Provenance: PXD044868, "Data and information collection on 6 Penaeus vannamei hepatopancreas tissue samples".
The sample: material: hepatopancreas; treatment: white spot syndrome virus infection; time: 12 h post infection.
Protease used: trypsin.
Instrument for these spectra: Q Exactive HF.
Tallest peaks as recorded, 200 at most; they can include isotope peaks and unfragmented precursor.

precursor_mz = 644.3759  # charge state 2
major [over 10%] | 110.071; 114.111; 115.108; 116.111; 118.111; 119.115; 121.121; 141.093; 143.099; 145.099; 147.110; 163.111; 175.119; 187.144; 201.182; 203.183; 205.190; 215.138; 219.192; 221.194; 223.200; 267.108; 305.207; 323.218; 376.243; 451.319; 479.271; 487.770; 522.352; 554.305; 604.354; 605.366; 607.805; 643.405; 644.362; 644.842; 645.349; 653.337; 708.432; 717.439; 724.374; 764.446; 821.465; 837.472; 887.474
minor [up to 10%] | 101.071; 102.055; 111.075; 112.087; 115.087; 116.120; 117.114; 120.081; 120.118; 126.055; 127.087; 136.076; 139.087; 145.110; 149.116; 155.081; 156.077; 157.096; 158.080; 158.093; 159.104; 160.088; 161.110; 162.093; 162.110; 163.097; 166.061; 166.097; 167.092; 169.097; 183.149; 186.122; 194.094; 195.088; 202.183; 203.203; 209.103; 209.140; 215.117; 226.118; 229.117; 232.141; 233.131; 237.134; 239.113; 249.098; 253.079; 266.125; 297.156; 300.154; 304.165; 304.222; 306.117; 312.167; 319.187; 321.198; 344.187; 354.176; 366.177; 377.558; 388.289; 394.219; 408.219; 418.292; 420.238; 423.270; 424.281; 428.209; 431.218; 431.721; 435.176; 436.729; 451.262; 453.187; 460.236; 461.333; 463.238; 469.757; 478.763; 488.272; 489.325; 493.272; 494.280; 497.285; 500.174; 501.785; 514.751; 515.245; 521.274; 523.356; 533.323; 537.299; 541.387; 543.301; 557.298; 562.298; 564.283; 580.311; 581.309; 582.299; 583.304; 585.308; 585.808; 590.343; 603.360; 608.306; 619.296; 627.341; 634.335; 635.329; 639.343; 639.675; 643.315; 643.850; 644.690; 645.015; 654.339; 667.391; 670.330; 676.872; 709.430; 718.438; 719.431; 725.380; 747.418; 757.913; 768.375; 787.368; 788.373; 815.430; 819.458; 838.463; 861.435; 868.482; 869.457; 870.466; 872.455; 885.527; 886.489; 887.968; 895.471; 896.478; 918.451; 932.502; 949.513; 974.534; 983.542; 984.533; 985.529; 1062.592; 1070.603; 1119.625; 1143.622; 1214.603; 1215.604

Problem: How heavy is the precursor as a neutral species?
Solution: (m/z − 1.00728) × 2 = 1286.737 Da.

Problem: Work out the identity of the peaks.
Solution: 110.071 [immonium H], 118.111 [reporter], 114.111 [reporter], 115.108 [reporter], 116.111 [reporter], 121.121 [reporter], 119.115 [reporter], 451.319 [y_1], 708.432 [y_3], 215.138 [b_2], 487.770 [y_5²⁺], 187.144 [a_2], 837.472 [y_4], 522.352 [y_2], 488.272 [y_5²⁺+i], 580.311 [b_5], 366.177 [VHE internal], 974.534 [y_5], 709.430 [y_3+i], 523.356 [y_2+i], 451.262 [b_4], 537.299 [y_6²⁺], 111.075 [immonium H+i], 819.458 [y_4-H2O], 562.298 [b_5-H2O], 581.309 [b_5+i], 116.120 [reporter], 478.763 [y_5-H2O²⁺], 102.055 [immonium E], 120.118 [reporter], 423.270 [a_4], 453.187 [HEW internal], 435.176 [HEW-H2O internal], 117.114 [reporter]

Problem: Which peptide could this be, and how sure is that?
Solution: TLVHEWAK[iTRAQ8plex] 0.99

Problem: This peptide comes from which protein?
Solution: Epithelial chloride channel protein-like (C7M84_011459, A0A423T1B5), residues 173 to 180 (not unique: other genes encoding it, 2).

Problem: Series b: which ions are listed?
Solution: b2, b4 and b5.

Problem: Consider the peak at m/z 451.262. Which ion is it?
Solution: m/z 451.262 is due to b_4, that is, the first 4 residues (TLVH), charge 1+.